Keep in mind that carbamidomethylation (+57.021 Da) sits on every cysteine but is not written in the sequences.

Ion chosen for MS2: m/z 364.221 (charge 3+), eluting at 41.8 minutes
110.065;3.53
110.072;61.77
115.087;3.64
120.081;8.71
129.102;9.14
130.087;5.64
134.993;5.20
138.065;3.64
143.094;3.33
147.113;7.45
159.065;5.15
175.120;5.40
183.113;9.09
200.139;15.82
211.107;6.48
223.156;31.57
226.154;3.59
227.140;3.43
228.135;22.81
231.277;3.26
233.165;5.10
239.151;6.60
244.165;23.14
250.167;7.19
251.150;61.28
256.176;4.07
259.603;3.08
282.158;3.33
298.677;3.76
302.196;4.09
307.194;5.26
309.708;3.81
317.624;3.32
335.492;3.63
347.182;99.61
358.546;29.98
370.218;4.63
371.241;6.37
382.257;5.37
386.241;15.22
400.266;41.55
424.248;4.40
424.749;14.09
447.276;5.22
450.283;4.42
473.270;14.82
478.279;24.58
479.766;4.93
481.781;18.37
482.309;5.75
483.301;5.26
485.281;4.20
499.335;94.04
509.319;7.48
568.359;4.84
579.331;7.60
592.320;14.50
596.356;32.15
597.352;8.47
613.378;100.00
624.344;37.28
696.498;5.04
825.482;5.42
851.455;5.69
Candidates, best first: {"HLNLNVRPK": 0.99}
Modifications: none; Elemental formula: C48H83N17O12; Observed mass: 1089.641 Da; Order not fixed by the main ion series: H1-L2, N3-L4
Annotated peaks:
110.072 → imm(H)
129.102 → y1-H2O
130.087 → y1-NH3
147.113 → y1
200.139 → internal LN-CO
223.156 → a2
226.154 → y2-H2O
227.140 → y2-NH3
228.135 → internal LN
244.165 → y2
251.150 → b2
256.176 → internal VR
298.677 → y5-NH3++
307.194 → y5++
347.182 → b3-H2O
358.546 → prec-NH3+++
370.218 → internal NVR
382.257 → y3-H2O
400.266 → y3
424.248 → b7++
450.283 → a4
478.279 → b4
482.309 → y4-NH3
483.301 → internal LNVR
499.335 → y4
592.320 → b5
596.356 → y5-NH3
613.378 → y5

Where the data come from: Sample organism: Homo sapiens. Method used for fragmentation: HCD.